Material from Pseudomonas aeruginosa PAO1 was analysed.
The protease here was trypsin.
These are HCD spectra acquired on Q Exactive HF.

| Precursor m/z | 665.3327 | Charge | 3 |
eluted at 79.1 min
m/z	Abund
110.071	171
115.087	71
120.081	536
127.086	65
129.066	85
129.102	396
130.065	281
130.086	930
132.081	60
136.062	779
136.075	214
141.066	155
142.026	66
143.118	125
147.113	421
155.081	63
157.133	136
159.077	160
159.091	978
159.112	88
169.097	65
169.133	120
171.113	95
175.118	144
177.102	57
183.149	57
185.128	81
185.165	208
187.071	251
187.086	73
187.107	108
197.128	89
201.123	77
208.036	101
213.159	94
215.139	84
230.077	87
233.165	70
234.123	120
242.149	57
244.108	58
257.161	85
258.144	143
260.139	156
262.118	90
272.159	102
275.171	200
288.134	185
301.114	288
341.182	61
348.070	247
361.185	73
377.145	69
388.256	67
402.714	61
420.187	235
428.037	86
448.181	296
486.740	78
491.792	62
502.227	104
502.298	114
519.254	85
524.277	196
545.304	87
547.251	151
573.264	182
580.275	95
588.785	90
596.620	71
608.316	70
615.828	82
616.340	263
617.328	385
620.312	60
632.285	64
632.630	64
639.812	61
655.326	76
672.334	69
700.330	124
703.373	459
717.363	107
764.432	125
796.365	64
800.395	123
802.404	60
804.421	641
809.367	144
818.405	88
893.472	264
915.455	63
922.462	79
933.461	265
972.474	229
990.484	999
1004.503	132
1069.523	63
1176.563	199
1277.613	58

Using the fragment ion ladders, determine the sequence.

The precursor sits at m/z 665.3327 with charge 3+, so the neutral mass is 1992.976 Da.

With water plus a proton (19.018) as the starting point, the y ladder from the C-terminus reads:
y1 147.113: +128.095 = K
y2 275.171: +128.058 = Q
y3 388.256: +113.085 = L/I
y4 502.298: +114.042 = N
y5 616.340: +114.042 = N
y6 703.373: +87.033 = S
y7 804.421: +101.048 = T
y8 933.461: +129.040 = E
y9 990.484: +57.023 = G
y10 1176.563: +186.079 = W
y11 1277.613: +101.050 = T
From the last y ion to the whole peptide (MH+): 716.37 = a gap (residues unknown)

b series, reading in from the N-terminus, initial value a proton (1.007):
b? 187.071: +186.064 = possibly W, or A + D, or E + G
b? 301.114: +114.043 = N
b? 448.181: +147.067 = F
b? 547.251: +99.070 = V
b? 717.363: +170.112 = possibly A + V, or G + L/I
b? 818.405: +101.042 = T

Combined: <gap 186.064>NFV<gap 170.112>TWGETSNNLQK. These steps give only the mass of each gap. I and L are not distinguished.

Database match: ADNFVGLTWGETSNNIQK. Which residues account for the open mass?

The gap of 186.064 is AD, calculated 186.064.
The gap of 170.112 is GL, calculated 170.106.
Total: 1992.954 Da calculated, 1992.976 Da from the precursor.

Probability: 99%
Assignments: 120.081 = imm(F) | 129.102 = y1-H2O | 130.086 = y1-NH3 | 143.118 = GL-CO internal | 147.113 = y1 | 159.077 = a2 | 159.091 = imm(W) | 171.113 = GL internal | 187.071 = b2 | 197.128 = LT-H2O internal | 215.139 = LT internal | 230.077 = DN internal | 234.123 = NF-CO internal | 242.149 = IQ internal | 244.108 = WG internal | 257.161 = y2-H2O | 258.144 = y2-NH3 | 260.139 = TW-CO internal | 262.118 = NF internal | 272.159 = GLT internal | 275.171 = y2 | 288.134 = TW internal | 301.114 = b3 | 361.185 = NFV internal | 377.145 = DNF internal | 388.256 = y3 | 402.714 = y7++ | 420.187 = a4 | 448.181 = b4 | 486.740 = y9-H2O++ | 502.298 = y4 | 519.254 = a5 | 547.251 = b5 | 580.275 = y10-NH3++ | 588.785 = y10++ | 616.340 = y5 | 700.330 = b7-NH3 | 703.373 = y6 | 717.363 = b7 | 800.395 = b8-H2O | 804.421 = y7 | 818.405 = b8 | 915.455 = y8-H2O | 933.461 = y8 | 972.474 = y9-H2O | 990.484 = y9 | 1176.563 = y10 | 1277.613 = y11